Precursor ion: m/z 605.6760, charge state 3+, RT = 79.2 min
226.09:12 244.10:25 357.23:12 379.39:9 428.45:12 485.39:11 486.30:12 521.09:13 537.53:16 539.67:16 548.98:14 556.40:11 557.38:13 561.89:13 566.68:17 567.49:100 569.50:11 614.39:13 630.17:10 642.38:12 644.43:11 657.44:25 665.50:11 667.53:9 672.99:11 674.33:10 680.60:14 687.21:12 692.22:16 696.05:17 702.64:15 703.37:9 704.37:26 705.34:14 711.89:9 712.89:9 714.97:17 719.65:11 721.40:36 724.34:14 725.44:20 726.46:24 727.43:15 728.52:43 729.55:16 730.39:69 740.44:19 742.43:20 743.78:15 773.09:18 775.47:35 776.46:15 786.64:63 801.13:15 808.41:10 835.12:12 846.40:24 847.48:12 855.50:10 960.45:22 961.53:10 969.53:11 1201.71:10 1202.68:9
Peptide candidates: {"DRALTFAANLQKELPK": "high"}
Molecular formula: C81H135N23O24 | Theoretical neutral mass: 1814.0050 Da | Error: +0.6 ppm | Explained intensity: 51% | Bond coverage: 13 of 15 | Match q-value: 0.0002 | From protein: Probable serine hydroxymethyltransferase, cytosolic (SPAC24C9.12c, O13972) | Residues: 411-426 | Measured neutral mass: 1814.006 Da | Order not fixed by the main ion series: R2-L4
Interpreted peaks:
226.09 12 y2-H2O
244.10 25 y2
357.23 12 y3
379.39 9 ?
428.45 12 y7++
485.39 11 y8++
486.30 12 y4
521.09 13 y9++
537.53 16 b10++
539.67 16 ?
548.98 14 ?
556.40 11 y10++
557.38 13 b5
561.89 13 ?
566.68 17 ?
567.49 100 y15+++
569.50 11 ?
614.39 13 y5
630.17 10 y11++
642.38 12 ?
644.43 11 ?
657.44 25 ?
665.50 11 b12++
667.53 9 ?
672.99 11 ?
674.33 10 ?
680.60 14 y12++
687.21 12 ?
692.22 16 ?
696.05 17 ?
702.64 15 ?
703.37 9 ?
704.37 26 b6
705.34 14 b6 13C
711.89 9 ?
712.89 9 ?
714.97 17 ?
719.65 11 ?
721.40 36 ?
724.34 14 ?
725.44 20 y6-NH3
726.46 24 ?
727.43 15 ?
728.52 43 ?
729.55 16 ?
730.39 69 ?
740.44 19 ?
742.43 20 y6
743.78 15 ?
773.09 18 ?
775.47 35 b7
776.46 15 b7 13C
786.64 63 b14++
801.13 15 ?
808.41 10 ?
835.12 12 b15++
846.40 24 b8
847.48 12 b8 13C
855.50 10 y7
960.45 22 b9
961.53 10 b9 13C
969.53 11 y8
1201.71 10 b11
1202.68 9 b11 13C

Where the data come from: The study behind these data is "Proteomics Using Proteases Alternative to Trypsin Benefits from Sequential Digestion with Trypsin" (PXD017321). The sample is from Schizosaccharomyces pombe OY26. Conditions of this sample: strain: oy26; material: whole cell lysate; extract: in-gel digest with AspN. The proteins underwent Asp-N digestion. For these measurements the instrument was LTQ Orbitrap Elite and fragmentation was done by CID. Fragment tolerance: 0.5 m/z.